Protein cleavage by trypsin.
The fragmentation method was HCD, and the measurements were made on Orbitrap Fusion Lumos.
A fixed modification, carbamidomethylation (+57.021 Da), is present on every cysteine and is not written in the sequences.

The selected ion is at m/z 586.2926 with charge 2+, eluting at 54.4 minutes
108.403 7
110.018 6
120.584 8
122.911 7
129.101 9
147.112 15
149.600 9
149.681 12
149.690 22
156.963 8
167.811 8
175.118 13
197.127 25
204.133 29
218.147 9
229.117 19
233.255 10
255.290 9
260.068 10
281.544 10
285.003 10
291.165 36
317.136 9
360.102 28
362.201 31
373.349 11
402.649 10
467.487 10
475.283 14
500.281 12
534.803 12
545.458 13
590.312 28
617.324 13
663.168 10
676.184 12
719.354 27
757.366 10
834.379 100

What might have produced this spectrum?
#1 (-17.03)-QIIDEDLASGK (confidence 99%)

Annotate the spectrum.
129.101 → y1-H2O
147.112 → y1
197.127 → a2
204.133 → y2
229.117 → ID internal
291.165 → y3
360.102 → DED internal
362.201 → y4
475.283 → y5
590.312 → y6
719.354 → y7
834.379 → y8

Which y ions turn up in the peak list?
y1, y2, y3, y4, y5, y6, y7 and y8.

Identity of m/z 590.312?
The peak at m/z 590.312 is assigned to y6, which represents the last 6 residues (DLASGK), charge 1+.